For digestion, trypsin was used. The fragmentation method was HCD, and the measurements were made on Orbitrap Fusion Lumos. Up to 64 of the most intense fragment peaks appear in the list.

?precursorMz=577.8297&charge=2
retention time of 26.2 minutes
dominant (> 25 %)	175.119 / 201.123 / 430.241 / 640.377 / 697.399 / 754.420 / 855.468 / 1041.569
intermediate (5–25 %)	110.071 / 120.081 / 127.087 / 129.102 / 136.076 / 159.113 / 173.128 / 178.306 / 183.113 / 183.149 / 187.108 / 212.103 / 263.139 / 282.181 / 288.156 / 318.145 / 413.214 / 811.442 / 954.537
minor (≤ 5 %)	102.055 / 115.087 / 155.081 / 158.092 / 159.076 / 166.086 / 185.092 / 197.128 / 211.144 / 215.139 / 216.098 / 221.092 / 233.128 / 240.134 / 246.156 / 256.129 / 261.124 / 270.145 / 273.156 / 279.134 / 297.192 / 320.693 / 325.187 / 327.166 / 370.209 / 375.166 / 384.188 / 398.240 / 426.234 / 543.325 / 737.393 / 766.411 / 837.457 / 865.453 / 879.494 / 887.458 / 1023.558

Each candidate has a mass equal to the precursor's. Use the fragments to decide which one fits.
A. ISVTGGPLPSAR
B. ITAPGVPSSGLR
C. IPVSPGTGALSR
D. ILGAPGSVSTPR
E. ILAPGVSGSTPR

Final answer: A, ISVTGGPLPSAR.

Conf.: almost certain
Peaks accounted for:
internal-GP-CO: 127.087
internal-GP: 155.081
y1-NH3: 158.092
internal-TG: 159.076
internal-SV-CO: 159.113
a2: 173.128
y1: 175.119
b2-H2O: 183.113
internal-PL-CO: 183.149
internal-PS: 185.092
internal-SV: 187.108
b2: 201.123
internal-PL: 211.144
internal-GGP: 212.103
internal-TGG: 216.098
y2: 246.156
internal-PSA: 256.129
internal-SVT-H2O: 270.145
b3-H2O: 282.181
internal-SVT: 288.156
y6++: 320.693
internal-GGPL: 325.187
y4-NH3: 413.214
y4: 430.241
y5: 543.325
y6: 640.377
y7: 697.399
y8-NH3: 737.393
y8: 754.420
y9-H2O: 837.457
y9: 855.468
y10: 954.537
y11-H2O: 1023.558
y11: 1041.569